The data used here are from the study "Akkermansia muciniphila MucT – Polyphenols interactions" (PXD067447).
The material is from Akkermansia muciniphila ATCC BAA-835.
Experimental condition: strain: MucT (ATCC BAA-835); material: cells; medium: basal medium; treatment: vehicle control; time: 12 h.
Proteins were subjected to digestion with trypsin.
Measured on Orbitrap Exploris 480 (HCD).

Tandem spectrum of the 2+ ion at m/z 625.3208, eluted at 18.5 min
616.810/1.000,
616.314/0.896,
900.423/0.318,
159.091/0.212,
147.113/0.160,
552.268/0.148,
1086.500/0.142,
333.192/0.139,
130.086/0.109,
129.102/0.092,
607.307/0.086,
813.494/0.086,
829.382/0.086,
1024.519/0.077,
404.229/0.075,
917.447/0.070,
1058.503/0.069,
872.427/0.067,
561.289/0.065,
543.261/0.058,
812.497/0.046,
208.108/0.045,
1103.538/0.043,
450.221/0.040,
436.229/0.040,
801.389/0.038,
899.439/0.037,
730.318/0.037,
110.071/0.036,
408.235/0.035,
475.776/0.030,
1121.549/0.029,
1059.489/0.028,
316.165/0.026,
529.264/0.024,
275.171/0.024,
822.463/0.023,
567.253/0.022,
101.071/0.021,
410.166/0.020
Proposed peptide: QPSDRYVAWK
ID confidence: 99%
Chemical formula: C57H84N16O16; Calculated monoisotopic mass: 1248.6251 Da; Intensity explained: 85%; Backbone bonds with an ion: 6 of 9; From protein: Tetratricopeptide TPR_2 repeat protein (Amuc_0544, B2UP12); Order not shown by the fragments: S3-D4, R5-V7
Annotated peaks: 101.071 a1 | 129.102 y1-18 | 130.086 y1-17 | 147.113 y1 | 159.091 imm(W) | 208.108 b2-18 | 316.165 y2-17 | 333.192 y2 | 404.229 y3 | 410.166 b4-18 | 450.221 b8-18^2 | 543.261 b9-18^2 | 552.268 b9^2 | 561.289 y9^2 | 567.253 b5-17 | 616.314 prec-18^2 | 616.810 prec-17^2 | 730.318 b6-17 | 822.463 y6 | 829.382 b7-17 | 899.439 b8-18 | 900.423 b8-17 | 917.447 b8 | 1024.519 y8 | 1086.500 b9-17